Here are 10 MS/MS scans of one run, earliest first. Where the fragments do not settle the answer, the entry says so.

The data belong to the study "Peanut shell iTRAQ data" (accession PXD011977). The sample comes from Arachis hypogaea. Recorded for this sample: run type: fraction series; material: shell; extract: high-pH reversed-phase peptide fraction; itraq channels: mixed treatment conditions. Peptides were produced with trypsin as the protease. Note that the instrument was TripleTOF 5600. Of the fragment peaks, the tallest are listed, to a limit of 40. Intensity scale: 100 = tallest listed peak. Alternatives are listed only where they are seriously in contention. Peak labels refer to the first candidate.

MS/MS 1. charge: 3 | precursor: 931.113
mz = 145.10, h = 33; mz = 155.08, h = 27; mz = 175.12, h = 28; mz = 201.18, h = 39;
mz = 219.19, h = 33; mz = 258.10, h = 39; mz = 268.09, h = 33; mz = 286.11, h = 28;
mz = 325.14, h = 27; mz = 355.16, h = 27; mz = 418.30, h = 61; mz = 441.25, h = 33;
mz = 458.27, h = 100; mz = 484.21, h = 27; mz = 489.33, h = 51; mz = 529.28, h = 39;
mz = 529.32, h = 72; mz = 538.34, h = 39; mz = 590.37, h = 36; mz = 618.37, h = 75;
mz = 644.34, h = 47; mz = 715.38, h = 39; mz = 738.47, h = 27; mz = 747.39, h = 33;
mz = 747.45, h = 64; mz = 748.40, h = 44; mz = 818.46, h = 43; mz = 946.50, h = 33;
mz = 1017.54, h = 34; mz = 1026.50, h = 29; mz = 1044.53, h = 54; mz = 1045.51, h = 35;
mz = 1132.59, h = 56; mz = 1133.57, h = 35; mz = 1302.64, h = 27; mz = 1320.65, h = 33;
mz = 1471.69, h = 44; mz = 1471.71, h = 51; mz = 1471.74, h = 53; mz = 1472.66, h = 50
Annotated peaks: 458.27 is y4 | 618.37 is b3 | 529.32 is y5 | 418.30 is b1 | 1132.59 is b8 | 489.33 is b2 | 644.34 is y6 | 1471.69 is y15 | 818.46 is b5 | 715.38 is y7 | 590.37 is a3 | 1017.54 is b7 | 441.25 is y4-17 | 1320.65 is b10 | 1026.50 is y10-18 | 175.12 is y1 | 1302.64 is b10-18 | 155.08 is internal PG | 355.16 is internal ADAP
Peptide matches:
#1 (itraq8)-LAEEAQAN(deam)STPGGSESQNADAPVSR: strong
Modified residues: an iTRAQ 8-plex tag on the N-terminus and deamidation on N8
Cleavages seen: 12 of 24

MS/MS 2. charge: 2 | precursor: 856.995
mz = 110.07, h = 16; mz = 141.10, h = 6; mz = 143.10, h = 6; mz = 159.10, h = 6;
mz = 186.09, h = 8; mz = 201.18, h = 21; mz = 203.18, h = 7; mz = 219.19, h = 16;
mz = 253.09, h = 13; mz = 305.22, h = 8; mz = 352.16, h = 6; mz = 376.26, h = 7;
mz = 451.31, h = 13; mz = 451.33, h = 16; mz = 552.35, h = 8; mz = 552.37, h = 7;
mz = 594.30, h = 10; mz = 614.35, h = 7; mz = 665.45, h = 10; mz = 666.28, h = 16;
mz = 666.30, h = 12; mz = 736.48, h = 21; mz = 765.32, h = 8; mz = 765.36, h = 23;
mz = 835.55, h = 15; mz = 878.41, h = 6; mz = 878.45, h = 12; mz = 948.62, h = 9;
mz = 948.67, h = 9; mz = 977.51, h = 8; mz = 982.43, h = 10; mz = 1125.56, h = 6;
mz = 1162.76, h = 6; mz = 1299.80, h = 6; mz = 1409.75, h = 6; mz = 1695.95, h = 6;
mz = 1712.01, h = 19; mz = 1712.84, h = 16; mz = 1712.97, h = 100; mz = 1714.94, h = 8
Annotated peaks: 1712.97 is parent | 765.36 is b7 | 736.48 is y4 | 666.28 is b6 | 110.07 is H immonium | 835.55 is y5 | 451.31 is y1 | 878.45 is b8 | 665.45 is y3 | 948.62 is y6 | 305.22 is intact tag | 186.09 is b2 | 977.51 is b9 | 552.37 is y2 | 1299.80 is y9
Peptide matches:
#1 ANLDHDVIVALTK(itraq8): very strong
Modified residues: an iTRAQ 8-plex tag on K13
Cleavages seen: 9 of 12

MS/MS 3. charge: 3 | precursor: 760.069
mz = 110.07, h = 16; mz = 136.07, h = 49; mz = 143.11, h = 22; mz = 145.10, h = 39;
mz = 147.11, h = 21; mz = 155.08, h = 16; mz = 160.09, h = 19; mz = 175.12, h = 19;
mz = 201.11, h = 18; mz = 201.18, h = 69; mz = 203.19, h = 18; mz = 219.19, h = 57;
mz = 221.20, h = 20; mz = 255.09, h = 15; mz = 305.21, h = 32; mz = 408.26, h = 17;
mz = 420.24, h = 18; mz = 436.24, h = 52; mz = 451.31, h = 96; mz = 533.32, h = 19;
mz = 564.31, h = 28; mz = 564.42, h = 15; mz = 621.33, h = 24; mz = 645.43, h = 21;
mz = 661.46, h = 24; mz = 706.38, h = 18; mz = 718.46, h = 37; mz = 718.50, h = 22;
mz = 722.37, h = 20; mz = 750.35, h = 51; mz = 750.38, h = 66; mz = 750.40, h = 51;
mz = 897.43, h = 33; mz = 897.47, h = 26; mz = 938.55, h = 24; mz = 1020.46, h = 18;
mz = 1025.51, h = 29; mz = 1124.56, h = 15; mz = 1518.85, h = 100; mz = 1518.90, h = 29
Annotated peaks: 451.31 is y1 | 750.38 is b4 | 436.24 is b1 | 136.07 is Y immonium | 718.46 is y4 | 897.43 is b5 | 305.21 is intact tag | 1025.51 is b6 | 564.31 is b2 | 661.46 is y3 | 938.55 is y6 | 621.33 is b3 | 408.26 is a1 | 1124.56 is b7
Peptide matches:
#1 (itraq8)-MQGEFQVTN(deam)GYGPLK(itraq8): strong
Modified residues: an iTRAQ 8-plex tag on the N-terminus, deamidation on N9 and an iTRAQ 8-plex tag on K15
Cleavages seen: 11 of 14

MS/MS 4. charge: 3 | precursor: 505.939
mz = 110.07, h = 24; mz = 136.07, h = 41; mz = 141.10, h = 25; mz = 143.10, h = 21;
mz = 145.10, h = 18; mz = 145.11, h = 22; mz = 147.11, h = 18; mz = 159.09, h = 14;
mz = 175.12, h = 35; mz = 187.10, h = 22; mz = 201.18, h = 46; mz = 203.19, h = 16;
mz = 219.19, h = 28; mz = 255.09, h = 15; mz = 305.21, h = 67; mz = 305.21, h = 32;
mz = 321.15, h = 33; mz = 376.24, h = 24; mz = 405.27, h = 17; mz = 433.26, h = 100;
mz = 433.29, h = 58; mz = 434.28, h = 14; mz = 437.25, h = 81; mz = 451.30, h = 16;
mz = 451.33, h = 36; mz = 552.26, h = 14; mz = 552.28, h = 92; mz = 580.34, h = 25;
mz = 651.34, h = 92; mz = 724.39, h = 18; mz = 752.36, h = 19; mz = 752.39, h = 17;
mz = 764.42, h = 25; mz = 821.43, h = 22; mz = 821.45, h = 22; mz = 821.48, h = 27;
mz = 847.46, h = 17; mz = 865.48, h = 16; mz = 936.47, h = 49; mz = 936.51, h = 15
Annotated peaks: 552.28 is y4 | 651.34 is y5 | 437.25 is y3 | 936.47 is y8 | 136.07 is Y immonium | 175.12 is y1 | 321.15 is y2-17 | 305.21 is intact tag | 580.34 is b2 | 764.42 is y6 | 821.45 is y7 | 405.27 is a1 | 752.39 is b4 | 847.46 is b5-18 | 865.48 is b5
Peptide matches:
#1 (itraq8)-QFN(deam)GLVDVYR: very strong
Modified residues: an iTRAQ 8-plex tag on the N-terminus and deamidation on N3
Cleavages seen: 7 of 9

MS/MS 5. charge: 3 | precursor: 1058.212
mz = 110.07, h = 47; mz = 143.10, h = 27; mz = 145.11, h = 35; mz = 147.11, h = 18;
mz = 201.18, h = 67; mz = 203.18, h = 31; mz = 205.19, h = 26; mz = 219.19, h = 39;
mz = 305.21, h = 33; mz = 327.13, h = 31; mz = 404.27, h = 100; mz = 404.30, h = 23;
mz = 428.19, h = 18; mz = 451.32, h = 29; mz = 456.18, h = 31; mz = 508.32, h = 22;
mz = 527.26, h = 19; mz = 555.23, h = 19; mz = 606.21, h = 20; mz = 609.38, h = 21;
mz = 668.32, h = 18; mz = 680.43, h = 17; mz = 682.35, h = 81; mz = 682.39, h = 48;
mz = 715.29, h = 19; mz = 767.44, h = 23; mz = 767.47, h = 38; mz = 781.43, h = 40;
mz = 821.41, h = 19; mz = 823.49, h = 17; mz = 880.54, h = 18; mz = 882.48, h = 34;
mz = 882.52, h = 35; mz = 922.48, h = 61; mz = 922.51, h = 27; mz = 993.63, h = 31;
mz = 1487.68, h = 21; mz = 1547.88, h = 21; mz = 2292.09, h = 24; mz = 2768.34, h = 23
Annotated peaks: 110.07 is H immonium | 781.43 is b4 | 767.47 is y5 | 882.48 is b5 | 327.13 is internal PGGD | 993.63 is y7 | 451.32 is y1 | 2292.09 is b18 | 2768.34 is y23 | 1547.88 is y13 | 1487.68 is b10 | 609.38 is y3 | 880.54 is y6 | 680.43 is y4
Peptide matches:
#1 (itraq8)-VYDVTPFMDDHPGGDEVLLSATGK(itraq8) as its M+1 isotope: strong
Modified residues: an iTRAQ 8-plex tag on the N-terminus and an iTRAQ 8-plex tag on K24
Cleavages seen: 11 of 23

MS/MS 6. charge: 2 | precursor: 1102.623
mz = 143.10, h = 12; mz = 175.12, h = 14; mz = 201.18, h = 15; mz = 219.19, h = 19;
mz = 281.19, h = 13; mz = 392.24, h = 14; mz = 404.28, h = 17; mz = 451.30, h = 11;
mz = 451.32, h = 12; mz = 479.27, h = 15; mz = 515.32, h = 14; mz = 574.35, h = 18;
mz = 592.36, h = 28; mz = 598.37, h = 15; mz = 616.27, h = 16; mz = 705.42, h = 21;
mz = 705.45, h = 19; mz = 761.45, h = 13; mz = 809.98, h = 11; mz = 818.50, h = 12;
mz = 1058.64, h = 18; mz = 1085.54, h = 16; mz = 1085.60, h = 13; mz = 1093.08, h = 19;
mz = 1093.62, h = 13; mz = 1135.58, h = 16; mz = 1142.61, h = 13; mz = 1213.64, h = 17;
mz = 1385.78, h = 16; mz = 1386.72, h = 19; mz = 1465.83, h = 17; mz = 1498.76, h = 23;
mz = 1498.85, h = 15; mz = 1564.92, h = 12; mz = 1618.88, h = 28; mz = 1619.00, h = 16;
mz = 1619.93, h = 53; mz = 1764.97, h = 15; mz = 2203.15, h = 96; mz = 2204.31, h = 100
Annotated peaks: 592.36 is b3 | 705.45 is b4 | 574.35 is b3-18 | 1213.64 is y11 | 479.27 is b2 | 392.24 is b1 | 175.12 is y1 | 1142.61 is y10 | 1093.62 is parent-17^2
Peptide matches:
#1 (itraq8)-SSLIITAAAENFPVNVPR as its M+1 isotope: strong
Modified residues: an iTRAQ 8-plex tag on the N-terminus
Cleavages seen: 7 of 17

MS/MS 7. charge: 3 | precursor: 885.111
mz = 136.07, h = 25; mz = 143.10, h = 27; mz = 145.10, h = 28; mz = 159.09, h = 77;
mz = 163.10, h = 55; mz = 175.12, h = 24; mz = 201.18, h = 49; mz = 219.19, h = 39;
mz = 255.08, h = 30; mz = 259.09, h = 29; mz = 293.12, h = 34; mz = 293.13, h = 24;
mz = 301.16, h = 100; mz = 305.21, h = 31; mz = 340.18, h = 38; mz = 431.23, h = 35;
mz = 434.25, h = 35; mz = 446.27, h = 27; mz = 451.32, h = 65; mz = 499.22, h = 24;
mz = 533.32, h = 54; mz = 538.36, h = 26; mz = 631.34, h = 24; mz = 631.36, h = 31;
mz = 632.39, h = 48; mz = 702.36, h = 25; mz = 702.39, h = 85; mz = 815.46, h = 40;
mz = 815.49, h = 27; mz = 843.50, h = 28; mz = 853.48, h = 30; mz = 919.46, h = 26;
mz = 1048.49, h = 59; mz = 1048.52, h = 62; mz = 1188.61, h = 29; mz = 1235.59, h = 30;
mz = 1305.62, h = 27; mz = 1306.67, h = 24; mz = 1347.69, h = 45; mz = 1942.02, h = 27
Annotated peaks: 702.39 is y6 | 159.09 is W immonium | 1048.52 is b7 | 533.32 is b2 | 632.39 is b3 | 1347.69 is b9 | 815.46 is y7 | 434.25 is b1 | 431.23 is y3 | 631.36 is y5 | 919.46 is b6 | 175.12 is y1
Peptide matches:
#1 (itraq8)-EVVGDDEWLNNDFIATVQQR as its M+1 isotope: strong
Modified residues: an iTRAQ 8-plex tag on the N-terminus
Cleavages seen: 11 of 19

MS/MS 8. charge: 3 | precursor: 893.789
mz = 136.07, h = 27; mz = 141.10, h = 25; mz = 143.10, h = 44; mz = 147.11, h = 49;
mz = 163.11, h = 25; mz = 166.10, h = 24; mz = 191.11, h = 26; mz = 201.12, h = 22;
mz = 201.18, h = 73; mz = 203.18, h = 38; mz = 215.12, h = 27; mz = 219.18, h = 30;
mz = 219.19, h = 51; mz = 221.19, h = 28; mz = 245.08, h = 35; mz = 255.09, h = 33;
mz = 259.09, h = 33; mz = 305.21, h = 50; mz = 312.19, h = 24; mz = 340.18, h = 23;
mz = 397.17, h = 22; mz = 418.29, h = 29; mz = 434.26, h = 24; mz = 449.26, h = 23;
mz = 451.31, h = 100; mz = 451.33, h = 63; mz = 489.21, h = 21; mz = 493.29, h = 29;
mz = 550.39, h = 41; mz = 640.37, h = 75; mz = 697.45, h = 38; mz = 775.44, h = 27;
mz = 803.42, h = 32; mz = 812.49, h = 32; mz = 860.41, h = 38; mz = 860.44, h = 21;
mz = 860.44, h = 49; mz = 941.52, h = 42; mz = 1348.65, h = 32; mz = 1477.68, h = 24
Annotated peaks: 451.31 is y1 | 640.37 is b3 | 305.21 is intact tag | 860.44 is b5 | 941.52 is y5 | 550.39 is y2 | 697.45 is y3 | 803.42 is b4 | 812.49 is y4 | 1348.65 is b9 | 493.29 is b2 | 1477.68 is b10
Peptide matches:
#1 (itraq8)-STFYGPFEDEFLEDFVK(itraq8) as its M+1 isotope: very strong
Modified residues: an iTRAQ 8-plex tag on the N-terminus and an iTRAQ 8-plex tag on K17
Cleavages seen: 11 of 16

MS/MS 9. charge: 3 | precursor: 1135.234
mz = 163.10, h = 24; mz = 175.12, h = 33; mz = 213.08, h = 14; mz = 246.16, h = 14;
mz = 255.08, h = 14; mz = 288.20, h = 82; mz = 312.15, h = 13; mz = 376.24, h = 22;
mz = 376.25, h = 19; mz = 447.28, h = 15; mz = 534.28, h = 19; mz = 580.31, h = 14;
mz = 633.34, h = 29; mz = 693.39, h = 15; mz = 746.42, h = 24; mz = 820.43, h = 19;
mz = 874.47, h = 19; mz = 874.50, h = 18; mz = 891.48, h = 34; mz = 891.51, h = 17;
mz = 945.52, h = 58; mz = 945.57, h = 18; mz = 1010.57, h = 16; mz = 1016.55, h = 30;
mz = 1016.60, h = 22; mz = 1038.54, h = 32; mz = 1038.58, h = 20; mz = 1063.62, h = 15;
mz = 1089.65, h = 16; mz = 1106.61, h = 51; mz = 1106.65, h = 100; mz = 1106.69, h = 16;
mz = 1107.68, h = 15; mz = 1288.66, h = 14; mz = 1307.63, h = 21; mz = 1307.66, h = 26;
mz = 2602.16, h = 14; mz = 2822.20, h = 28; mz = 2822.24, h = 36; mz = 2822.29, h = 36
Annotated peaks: 288.20 is y2 | 175.12 is y1 | 1307.63 is b9 | 693.39 is y5 | 580.31 is y4
Peptide matches:
#1 (itraq8)-ESLQQSNTDPDVLSAFDTSGAEILYEIR as its M+1 isotope: weak

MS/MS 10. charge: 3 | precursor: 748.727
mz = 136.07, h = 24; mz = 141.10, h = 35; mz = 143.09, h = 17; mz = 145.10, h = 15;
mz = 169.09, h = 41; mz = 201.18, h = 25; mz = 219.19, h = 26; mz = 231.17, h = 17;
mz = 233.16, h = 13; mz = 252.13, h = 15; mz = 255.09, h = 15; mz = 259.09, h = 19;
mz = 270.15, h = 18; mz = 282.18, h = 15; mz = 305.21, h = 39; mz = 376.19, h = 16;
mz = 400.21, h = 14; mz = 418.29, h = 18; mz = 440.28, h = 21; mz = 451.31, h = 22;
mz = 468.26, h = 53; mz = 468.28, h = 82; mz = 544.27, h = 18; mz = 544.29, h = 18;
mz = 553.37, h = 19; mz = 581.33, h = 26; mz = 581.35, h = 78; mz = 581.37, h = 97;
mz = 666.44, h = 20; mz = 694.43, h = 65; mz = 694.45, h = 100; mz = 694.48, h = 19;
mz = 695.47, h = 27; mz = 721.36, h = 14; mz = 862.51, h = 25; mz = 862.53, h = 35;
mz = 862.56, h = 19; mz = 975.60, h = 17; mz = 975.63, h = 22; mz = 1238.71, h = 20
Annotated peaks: 694.45 is b3 | 581.37 is b2 | 468.28 is b1 | 862.53 is b5 | 136.07 is Y immonium | 975.63 is b6 | 440.28 is a1 | 666.44 is a3 | 553.37 is a2 | 231.17 is y2 | 376.19 is internal LFD
Peptide matches:
#1 (itraq8)-YLLPALFDPATSAC(cam)STLV as its M+1 isotope: moderate